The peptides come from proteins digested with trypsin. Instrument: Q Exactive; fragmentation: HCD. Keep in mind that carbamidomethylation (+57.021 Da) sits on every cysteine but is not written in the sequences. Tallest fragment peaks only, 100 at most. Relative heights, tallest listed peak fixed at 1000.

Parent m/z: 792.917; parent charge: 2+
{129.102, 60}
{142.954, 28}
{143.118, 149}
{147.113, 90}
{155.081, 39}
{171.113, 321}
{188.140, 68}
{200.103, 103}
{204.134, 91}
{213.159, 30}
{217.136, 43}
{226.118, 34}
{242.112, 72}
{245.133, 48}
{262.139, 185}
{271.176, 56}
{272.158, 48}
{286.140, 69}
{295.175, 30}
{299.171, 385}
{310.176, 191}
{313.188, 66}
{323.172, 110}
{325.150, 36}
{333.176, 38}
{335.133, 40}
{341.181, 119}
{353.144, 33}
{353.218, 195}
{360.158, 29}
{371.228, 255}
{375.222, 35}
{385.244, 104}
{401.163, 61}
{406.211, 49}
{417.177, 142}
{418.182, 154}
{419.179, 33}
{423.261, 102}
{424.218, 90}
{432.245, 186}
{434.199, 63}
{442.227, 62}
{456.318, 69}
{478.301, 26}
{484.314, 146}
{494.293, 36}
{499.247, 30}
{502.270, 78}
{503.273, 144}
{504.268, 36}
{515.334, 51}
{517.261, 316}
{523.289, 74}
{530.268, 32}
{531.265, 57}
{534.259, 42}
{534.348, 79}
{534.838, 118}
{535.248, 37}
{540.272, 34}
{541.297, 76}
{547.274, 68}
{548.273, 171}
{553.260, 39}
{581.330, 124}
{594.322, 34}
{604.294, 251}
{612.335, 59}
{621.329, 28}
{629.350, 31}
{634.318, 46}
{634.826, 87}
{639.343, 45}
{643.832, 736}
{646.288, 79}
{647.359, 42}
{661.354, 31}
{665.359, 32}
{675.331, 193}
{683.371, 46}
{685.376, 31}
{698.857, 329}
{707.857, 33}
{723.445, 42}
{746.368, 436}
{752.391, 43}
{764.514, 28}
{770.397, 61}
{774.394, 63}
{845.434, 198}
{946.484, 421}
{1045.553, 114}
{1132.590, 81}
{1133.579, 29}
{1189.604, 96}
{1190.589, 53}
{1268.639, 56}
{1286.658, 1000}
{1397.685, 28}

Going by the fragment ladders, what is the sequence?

Charge 2+ and m/z 792.917 put the neutral mass of the precursor at 1583.819 Da.

Starting from water plus a proton (19.018), the y series reads from the C-terminus:
y1 147.113: +128.095 = K
y2 204.134: +57.021 = G
y3 333.176: +129.042 = E
y5 517.261: +184.085 = possibly P + S
y6 604.294: +87.033 = S
y7 675.331: +71.037 = A
y8 746.368: +71.037 = A
y9 845.434: +99.066 = V
y10 946.484: +101.050 = T
y11 1045.553: +99.069 = V
y12 1132.590: +87.037 = S
y13 1189.604: +57.014 = G
y14 1286.658: +97.054 = P
End of the y ladder to MH+: 298.17 = a gap, not read here

b series, N-terminal end first, starting from the mass of a proton (1.007):
b2 171.113: +170.106 = possibly A + V, or G + L/I
b3 299.171: +128.058 = Q
b 540.272: +241.101 = a gap, not read here
b 639.343: +99.071 = V

Sequence with mass gaps: {170.106}QPGSVTVAAS{184.085}EGK.

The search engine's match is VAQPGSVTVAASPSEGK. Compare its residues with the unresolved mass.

VA weighs 170.106, for the gap of 170.106.
PS weighs 184.085, for the gap of 184.085.
Whole peptide: calculated 1583.816 Da, measured 1583.819.

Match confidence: confident
Explained peaks:
m/z 129.102: y_1-H2O
m/z 143.118: a_2
m/z 147.113: y_1
m/z 155.081: internal PG
m/z 171.113: b_2
m/z 200.103: internal AQ
m/z 204.134: y_2
m/z 226.118: internal QP
m/z 242.112: internal PGS
m/z 271.176: a_3
m/z 272.158: internal TVA
m/z 299.171: b_3
m/z 333.176: y_3
m/z 341.181: internal PGSV
m/z 371.228: internal VTVA
m/z 401.163: internal SPSE
m/z 442.227: internal PGSVT
m/z 499.247: y_5-H2O
m/z 517.261: y_5
m/z 540.272: b_6
m/z 541.297: internal PGSVTV
m/z 604.294: y_6
m/z 621.329: b_7-H2O
m/z 634.826: y_14-H2O²⁺
m/z 639.343: b_7
m/z 643.832: y_14²⁺
m/z 675.331: y_7
m/z 698.857: y_15-H2O²⁺
m/z 707.857: y_15²⁺
m/z 746.368: y_8
m/z 845.434: y_9
m/z 946.484: y_10
m/z 1045.553: y_11
m/z 1132.590: y_12
m/z 1189.604: y_13
m/z 1268.639: y_14-H2O
m/z 1286.658: y_14
m/z 1397.685: y_15-NH3